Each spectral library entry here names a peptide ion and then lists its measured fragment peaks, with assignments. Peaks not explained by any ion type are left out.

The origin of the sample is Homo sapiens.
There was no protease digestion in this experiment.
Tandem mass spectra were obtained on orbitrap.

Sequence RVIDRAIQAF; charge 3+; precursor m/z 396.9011
[86.097]=13 <immonium L/I>, [88.040]=2 <immonium D>, [101.072]=7 <immonium Q>, [120.081]=65 <immonium F>, [166.086]=39 <y1>,
[237.122]=6 <y2>, [320.698]=4 <b5²⁺>, [484.287]=5 <b4>, [694.399]=5 <b6-NH3>, [711.425]=11 <b6>,
[796.516]=17 <a7>, [807.480]=5 <b7-NH3>, [824.507]=39 <b7>, [924.576]=45 <a8>, [935.544]=9 <b8-NH3>,
[952.569]=100 <b8>, [995.611]=87 <a9>, [1006.577]=10 <b9-NH3>, [1023.605]=22 <b9>
Estimated confidence: 0.99